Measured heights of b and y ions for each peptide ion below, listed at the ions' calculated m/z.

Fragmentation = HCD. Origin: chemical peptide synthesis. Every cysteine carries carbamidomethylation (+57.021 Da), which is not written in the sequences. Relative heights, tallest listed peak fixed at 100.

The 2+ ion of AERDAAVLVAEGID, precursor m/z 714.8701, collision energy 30
134.04 4 y1+
201.09 22 b2+
247.13 19 y2+
304.15 12 y3+
357.18 12 b7++
413.72 42 b8++
433.19 16 y4+
463.26 65 b9++
498.78 37 b10++
504.23 11 y5+
563.30 13 b11++
591.81 9 b12++
603.30 5 y6+
614.29 8 b6+
713.36 50 b7+
826.44 78 b8+
925.51 100 b9+
996.55 43 b10+
1125.59 39 b11+
1182.61 99 b12+

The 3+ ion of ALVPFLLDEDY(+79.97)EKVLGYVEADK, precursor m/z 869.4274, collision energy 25
185.13 24 b2+
284.20 15 b3+
641.40 2 b6+
781.37 3 y7+
804.86 1 y13++
894.46 2 y8+
926.90 8 y15++
983.44 11 y16++
993.53 1 y9+
1039.98 8 y17++
1113.52 8 y18++
1162.04 100 y19++
1211.58 7 y20++

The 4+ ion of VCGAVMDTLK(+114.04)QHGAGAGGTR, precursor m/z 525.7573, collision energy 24
260.11 39 b2+
385.20 5 y11+++
388.16 32 b4+
390.21 11 y4+
392.20 9 y9++
422.89 18 y12+++
456.23 16 y10++
456.58 27 y13+++
487.23 36 b5+
494.92 10 y14+++
518.27 23 y6+
528.25 5 b14+++
538.60 15 y15+++
571.62 20 y16+++
577.29 100 y11++
589.31 9 y7+
595.29 8 b10++
614.31 94 y18+++
618.27 12 b6+
633.84 65 y12++
646.33 14 y8+
667.65 90 y19+++
684.36 46 y13++
733.30 13 b7+
741.87 87 y14++
783.39 9 y9+
807.39 69 y15++
834.35 15 b8+
856.93 25 y16++

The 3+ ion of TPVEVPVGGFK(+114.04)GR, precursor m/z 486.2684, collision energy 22
175.12 2 y1+
199.11 11 b2+
232.14 19 y2+
237.64 5 y3++
298.18 7 b3+
311.18 18 y4++
339.69 33 y5++
368.20 59 y6++
427.22 10 b4+
466.26 47 y8++
474.28 33 y3+
515.79 16 y9++
526.29 93 b5+
580.31 9 y10++
613.33 4 b11++
621.35 17 y4+
623.34 28 b6+
629.85 20 y11++
678.37 26 y5+
722.41 17 b7+
735.39 100 y6+
779.43 6 b8+
834.46 7 y7+
836.45 11 b9+
931.51 10 y8+
983.52 2 b10+

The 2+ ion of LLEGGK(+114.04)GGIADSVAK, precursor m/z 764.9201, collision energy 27
147.11 16 y1+
218.15 26 y2+
227.18 41 b2+
317.22 5 y3+
356.22 11 b3+
404.25 25 y4+
413.24 4 b4+
470.26 5 b5+
519.28 14 y5+
530.29 11 y10++
558.80 13 y11++
587.31 35 y12++
590.31 32 y6+
651.84 73 y13++
656.35 9 b13++
708.38 51 y14++
712.40 25 b6+
760.42 20 y8+
769.42 7 b7+
817.44 100 y9+
826.44 6 b8+
939.53 9 b9+
1010.56 6 b10+
1059.58 16 y10+
1116.60 22 y11+
1125.59 7 b11+
1173.62 57 y12+
1212.62 3 b12+
1302.66 34 y13+
1311.69 8 b13+
1382.73 5 b14+

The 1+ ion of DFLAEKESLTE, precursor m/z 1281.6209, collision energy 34
249.11 3 y2+
263.10 63 b2+
376.19 100 b3+
447.22 60 b4+
576.27 33 b5+
704.36 9 b6+
706.36 32 y6+
833.40 63 b7+
835.40 11 y7+
906.44 8 y8+
920.44 35 b8+
1019.53 4 y9+
1033.52 11 b9+
1134.57 7 b10+
1166.59 6 y10+

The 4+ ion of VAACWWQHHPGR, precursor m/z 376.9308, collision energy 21
165.10 4 y3++
171.11 11 b2+
175.12 2 y1+
232.14 2 y2+
233.63 3 y4++
302.16 9 y5++
306.49 1 y7+++
329.19 20 y3+
366.19 5 y6++
368.51 2 y8+++
402.18 1 b4+
421.86 46 y9+++
445.54 64 y10+++
459.23 32 y7++
466.25 12 y4+
469.22 100 y11+++
552.27 70 y8++
588.26 1 b5+
603.31 7 y5+
632.28 58 y9++
667.80 10 y10++
731.37 4 y6+
917.45 1 y7+

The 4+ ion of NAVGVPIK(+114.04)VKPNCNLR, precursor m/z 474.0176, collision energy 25
186.09 8 b2+
285.16 5 b3+
342.18 3 b4+
387.19 2 y6++
414.90 4 y9+++
441.25 3 b5+
451.24 4 y7++
484.94 100 y11+++
500.77 9 y8++
517.96 4 y12+++
536.97 4 y13+++
538.30 1 b6+
562.28 1 y4+
569.99 7 y14+++
573.65 2 b15+++
593.67 1 y15+++
621.84 15 y9++
678.38 5 y10++
726.91 49 y11++
773.37 5 y6+
776.44 2 y12++
804.95 7 y13++

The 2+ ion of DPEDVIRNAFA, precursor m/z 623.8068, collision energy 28
213.09 29 b2+
237.12 54 y2+
308.16 2 y3+
342.13 35 b3+
413.21 5 b7++
422.20 2 y4+
457.16 48 b4+
470.23 64 b8++
505.75 100 b9++
556.22 37 b5+
566.29 31 y10++
578.30 41 y5+
579.28 28 b10++
669.31 7 b6+
691.39 54 y6+
790.46 27 y7+
825.41 9 b7+
905.48 49 y8+
939.45 11 b8+
1010.49 71 b9+
1034.53 27 y9+
1157.56 2 b10+

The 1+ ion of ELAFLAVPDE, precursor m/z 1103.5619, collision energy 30
243.13 21 b2+
263.09 4 y2+
314.17 78 b3+
360.14 100 y3+
459.21 31 y4+
461.24 65 b4+
574.32 48 b5+
645.36 93 b6+
744.43 20 b7+

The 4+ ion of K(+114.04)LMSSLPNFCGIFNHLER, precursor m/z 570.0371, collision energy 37
175.12 31 y1+
277.66 10 y4++
304.16 20 y2+
334.68 7 y5++
356.23 22 b2+
408.21 24 y6++
417.25 32 y3+
464.75 6 y7++
487.27 20 b3+
493.26 17 y8++
501.91 9 y12+++
554.30 48 y4+
573.28 46 y9++
646.81 28 y10++
661.33 59 b5+
668.35 55 y5+
703.84 12 y11++
752.36 16 y12++
774.42 41 b6+
815.42 100 y6+
928.50 15 y7+
985.51 82 b8+
1145.55 40 y9+
1292.62 14 y10+

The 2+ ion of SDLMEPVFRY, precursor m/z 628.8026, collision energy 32
182.08 5 y1+
203.07 9 b2+
316.15 33 b3+
338.18 3 y2+
341.19 3 y5++
447.19 3 b4+
485.25 6 y3+
576.23 2 b5+
584.32 3 y4+
681.37 100 y5+
810.41 40 y6+
941.45 32 y7+
1054.54 5 y8+